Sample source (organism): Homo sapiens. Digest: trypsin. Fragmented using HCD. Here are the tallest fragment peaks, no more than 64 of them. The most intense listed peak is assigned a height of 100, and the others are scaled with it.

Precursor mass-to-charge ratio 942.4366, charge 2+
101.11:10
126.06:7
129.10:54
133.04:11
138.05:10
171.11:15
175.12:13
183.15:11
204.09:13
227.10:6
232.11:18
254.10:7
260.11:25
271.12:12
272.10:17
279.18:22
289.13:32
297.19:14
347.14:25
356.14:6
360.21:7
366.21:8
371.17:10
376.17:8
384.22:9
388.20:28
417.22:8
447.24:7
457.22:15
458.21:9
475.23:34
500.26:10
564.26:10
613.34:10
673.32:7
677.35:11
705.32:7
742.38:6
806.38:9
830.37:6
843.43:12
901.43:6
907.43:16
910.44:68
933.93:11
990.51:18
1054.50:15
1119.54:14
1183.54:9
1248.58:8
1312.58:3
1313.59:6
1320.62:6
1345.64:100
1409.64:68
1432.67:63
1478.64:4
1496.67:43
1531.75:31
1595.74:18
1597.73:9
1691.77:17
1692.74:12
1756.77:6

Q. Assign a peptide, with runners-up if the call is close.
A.
1. KC(+57.02)VSPEEFTEIM(+15.99)NQR | confident

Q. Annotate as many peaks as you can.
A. 101.11: a1, 133.04: immonium C(cam), 175.12: y1, 227.10: int PE, 232.11: int C(+57.02)V-CO, 260.11: int C(+57.02)V, 271.12: b2-H2O, 272.10: b2-NH3, 289.13: b2, 347.14: int C(+57.02)VS, 356.14: int PEE, 360.21: a3, 371.17: b3-NH3, 388.20: b3, 417.22: y3, 447.24: a4, 457.22: b4-H2O, 475.23: b4, 500.26: y4-CH4SO, 564.26: y4, 613.34: y5-CH4SO, 673.32: y11-CH4SO^2, 705.32: y11^2, 742.38: y6-CH4SO, 806.38: y6, 830.37: b7, 843.43: y7-CH4SO, 907.43: y7, 910.44: prec-CH4SO^2, 933.93: prec-NH3^2, 990.51: y8-CH4SO, 1054.50: y8, 1119.54: y9-CH4SO, 1183.54: y9, 1312.58: y10, 1320.62: b11, 1345.64: y11-CH4SO, 1409.64: y11, 1432.67: y12-CH4SO, 1496.67: y12, 1595.74: y13, 1691.77: y14-CH4SO

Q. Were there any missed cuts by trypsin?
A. Missed sites: 1, after K1.